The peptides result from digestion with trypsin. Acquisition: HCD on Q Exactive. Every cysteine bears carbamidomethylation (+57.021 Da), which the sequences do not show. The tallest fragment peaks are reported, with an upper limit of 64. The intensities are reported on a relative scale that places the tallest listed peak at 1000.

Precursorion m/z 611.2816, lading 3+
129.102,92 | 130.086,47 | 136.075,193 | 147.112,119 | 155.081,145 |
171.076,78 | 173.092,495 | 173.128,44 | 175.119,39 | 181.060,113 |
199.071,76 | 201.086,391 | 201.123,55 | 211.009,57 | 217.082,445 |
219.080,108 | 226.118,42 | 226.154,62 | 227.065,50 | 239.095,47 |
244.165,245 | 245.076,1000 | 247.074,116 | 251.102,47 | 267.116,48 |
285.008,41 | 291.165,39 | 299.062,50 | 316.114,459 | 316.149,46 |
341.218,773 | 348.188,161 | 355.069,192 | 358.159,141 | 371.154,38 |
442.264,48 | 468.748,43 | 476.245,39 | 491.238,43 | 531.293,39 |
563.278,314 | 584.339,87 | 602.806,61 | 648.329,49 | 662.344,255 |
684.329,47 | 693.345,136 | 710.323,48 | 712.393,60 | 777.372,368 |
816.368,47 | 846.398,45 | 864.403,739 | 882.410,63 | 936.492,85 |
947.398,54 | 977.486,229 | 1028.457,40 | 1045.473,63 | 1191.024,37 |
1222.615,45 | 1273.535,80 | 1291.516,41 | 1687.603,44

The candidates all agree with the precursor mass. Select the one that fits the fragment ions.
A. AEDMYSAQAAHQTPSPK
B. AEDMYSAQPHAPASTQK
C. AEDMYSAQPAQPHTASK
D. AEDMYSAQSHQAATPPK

D = AEDMYSAQSHQAATPPK.

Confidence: almost certain, 99%
Peak assignments: y1 at 147.112, y2 at 244.165, y3 at 341.218, y4 at 442.264, y6 at 584.339, y7 at 712.393, y9 at 936.492, y9^2 at 468.748, y12 at 1222.615, y13^2 at 693.345, y15^2 at 816.368, b2 at 201.086, b3 at 316.114, y1-H2O at 129.102, y1-NH3 at 130.086, y2-H2O at 226.154, y7-NH3^2 at 348.188, y12-H2O^2 at 602.806, y13-H2O^2 at 684.329, a2 at 173.092, imm. Y at 136.075